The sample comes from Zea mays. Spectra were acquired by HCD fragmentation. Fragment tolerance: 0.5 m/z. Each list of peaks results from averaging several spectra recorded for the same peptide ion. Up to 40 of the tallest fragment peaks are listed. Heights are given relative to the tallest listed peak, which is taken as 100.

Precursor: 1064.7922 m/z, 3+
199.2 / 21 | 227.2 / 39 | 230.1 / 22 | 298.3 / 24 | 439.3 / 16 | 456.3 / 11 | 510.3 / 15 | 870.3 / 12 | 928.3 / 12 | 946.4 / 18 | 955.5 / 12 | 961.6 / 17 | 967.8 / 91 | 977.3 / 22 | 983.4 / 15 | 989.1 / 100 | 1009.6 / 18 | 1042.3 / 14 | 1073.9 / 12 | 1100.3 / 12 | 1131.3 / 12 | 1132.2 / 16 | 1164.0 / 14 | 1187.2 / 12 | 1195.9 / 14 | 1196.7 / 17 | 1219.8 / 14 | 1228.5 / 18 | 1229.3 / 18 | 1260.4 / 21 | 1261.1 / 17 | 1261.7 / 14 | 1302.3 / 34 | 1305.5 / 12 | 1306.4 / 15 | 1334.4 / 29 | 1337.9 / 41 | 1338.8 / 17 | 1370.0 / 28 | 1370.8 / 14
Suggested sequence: DNPEAM[+15.9949]EEDEVDEIAEIRAPHFEESM[+15.9949]K - strong
Theoretical neutral mass: 3191.3547 Da | Explained intensity: 14% | Cleavages seen: 7 of 26 | Stretches of unproven order: D1-N2, P3-E4, A5-M6, E10-E23, E24-K27
Ions assigned: {"b2+": 230.1, "y21++": 1260.4, "b4-NH3+": 439.3, "y4+": 510.3, "y20++": 1195.9, "y19++": 1131.3, "y18++": 1073.9, "b4+": 456.3}